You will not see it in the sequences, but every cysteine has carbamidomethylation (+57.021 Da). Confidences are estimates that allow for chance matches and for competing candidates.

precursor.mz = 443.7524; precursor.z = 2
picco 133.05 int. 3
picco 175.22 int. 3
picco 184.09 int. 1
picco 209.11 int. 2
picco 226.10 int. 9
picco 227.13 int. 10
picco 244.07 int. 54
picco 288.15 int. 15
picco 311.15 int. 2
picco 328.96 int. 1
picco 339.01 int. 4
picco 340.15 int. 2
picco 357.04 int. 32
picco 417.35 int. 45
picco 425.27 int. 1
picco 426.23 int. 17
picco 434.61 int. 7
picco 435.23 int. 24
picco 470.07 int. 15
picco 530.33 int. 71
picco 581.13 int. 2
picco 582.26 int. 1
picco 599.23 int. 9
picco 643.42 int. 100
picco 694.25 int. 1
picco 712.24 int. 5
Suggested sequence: DQLLELR
P(correct): 95%
Mods: none; Chemical formula: C38H67N11O13; Mass error: -2.0 ppm; Explained intensity: 87%; Bond coverage: 5 of 6; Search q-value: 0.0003; Precursor neutral mass: 885.490 Da; Order taken from the database: D1-Q2
Labelled peaks: y1+ 175.22, b2-H2O+ 226.10, b2-NH3+ 227.13, b2+ 244.07, y2+ 288.15, b3-H2O+ 339.01, b3+ 357.04, y3+ 417.35, p-H2O++ 434.61, b4+ 470.07, y4+ 530.33, b5-H2O+ 581.13, b5+ 599.23, y5+ 643.42, b6+ 712.24

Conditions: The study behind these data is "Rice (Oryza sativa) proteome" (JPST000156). Organism of origin: Oryza sativa. Experimental condition: material: undifferentiated cultured cells; extract: tryptic digest; fraction: IEF fraction 1. Digested with trypsin. Instrument: LTQ Orbitrap. Low-resolution MS/MS; allow 0.5 m/z on fragment masses.